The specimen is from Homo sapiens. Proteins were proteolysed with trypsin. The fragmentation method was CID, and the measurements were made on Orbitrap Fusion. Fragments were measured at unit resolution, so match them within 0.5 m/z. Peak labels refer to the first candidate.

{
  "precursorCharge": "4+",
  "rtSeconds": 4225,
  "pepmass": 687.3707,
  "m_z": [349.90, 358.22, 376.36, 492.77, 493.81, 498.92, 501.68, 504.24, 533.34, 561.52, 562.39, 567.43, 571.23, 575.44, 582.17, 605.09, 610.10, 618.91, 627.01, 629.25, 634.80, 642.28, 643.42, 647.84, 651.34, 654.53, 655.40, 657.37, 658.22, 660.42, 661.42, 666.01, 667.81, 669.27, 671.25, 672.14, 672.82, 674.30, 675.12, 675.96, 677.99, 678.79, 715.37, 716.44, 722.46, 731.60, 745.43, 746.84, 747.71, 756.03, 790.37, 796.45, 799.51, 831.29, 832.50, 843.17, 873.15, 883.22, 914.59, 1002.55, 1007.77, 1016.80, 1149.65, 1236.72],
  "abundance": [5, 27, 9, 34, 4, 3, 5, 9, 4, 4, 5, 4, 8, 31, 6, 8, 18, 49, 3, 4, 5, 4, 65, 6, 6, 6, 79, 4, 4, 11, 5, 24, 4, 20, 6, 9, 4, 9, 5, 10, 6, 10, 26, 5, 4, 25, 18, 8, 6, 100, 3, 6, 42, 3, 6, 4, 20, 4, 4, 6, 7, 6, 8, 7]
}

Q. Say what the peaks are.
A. 376.36 = y1 +K(+229.16) | 504.24 = y2 +Q | 715.37 = y4 +PN | 643.42 = y11++ | 678.79 = y12++ +A | 756.03 = y14++ +PG | 799.51 = y15++ +S | 873.15 = y16++ +F | 674.30 = b4 | 745.43 = b5 +A | 832.50 = b6 +S | 1002.55 = b7 +K(+42.01) | 1149.65 = b8 +F | 1236.72 = b9 +S | 618.91 = b9++ | 731.60 = b12++ +PGA | 358.22 = y1-H2O or y4++ | 575.44 = b3 or b8++ | 675.12 = b4 iso1 | 716.44 = y4 iso1

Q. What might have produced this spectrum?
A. (+229.16)-FTPVASK(+42.01)FSPGAPGGSGSQPNQK(+229.16)
Confidence in the match: 99%

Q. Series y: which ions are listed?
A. y1, y2, y4, y11, y12, y14, y15 and y16.

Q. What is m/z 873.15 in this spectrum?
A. That's y16++ at m/z 873.15, in other words the last 16 residues (FSPGAPGGSGSQPNQK), charge 2+.

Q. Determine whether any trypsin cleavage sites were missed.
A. It has none.